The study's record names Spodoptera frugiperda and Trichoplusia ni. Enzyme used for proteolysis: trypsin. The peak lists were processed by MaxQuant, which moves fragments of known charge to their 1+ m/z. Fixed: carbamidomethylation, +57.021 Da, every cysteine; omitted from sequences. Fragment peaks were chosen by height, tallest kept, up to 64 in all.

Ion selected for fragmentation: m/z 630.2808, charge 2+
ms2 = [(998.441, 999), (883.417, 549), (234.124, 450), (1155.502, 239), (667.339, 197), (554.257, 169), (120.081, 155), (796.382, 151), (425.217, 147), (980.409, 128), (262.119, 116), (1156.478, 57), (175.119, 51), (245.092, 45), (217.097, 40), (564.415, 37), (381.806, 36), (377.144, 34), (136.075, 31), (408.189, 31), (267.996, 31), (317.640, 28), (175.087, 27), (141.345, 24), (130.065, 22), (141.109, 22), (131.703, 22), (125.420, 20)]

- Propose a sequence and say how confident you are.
  * NFDSEIESYR [confident]

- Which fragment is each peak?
  y1 at 175.119 | y3 at 425.217 | y4 at 554.257 | y5 at 667.339 | y6 at 796.382 | y7 at 883.417 | y8 at 998.441 | b2 at 262.119 | b3 at 377.144 | y3-NH3 at 408.189 | b2-NH3 at 245.092 | a2 at 234.124 | imm(F) at 120.081 | imm(Y) at 136.075

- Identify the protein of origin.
  Uncharacterized protein LOC113508767 (LOC113508767, A0A7E5X4Q1, Trichoplusia ni), residues 126 to 135.

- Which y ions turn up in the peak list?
  y1, y3, y4, y5, y6, y7 and y8.

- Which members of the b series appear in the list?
  b2 and b3.

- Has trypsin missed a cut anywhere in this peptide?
  Count: 0.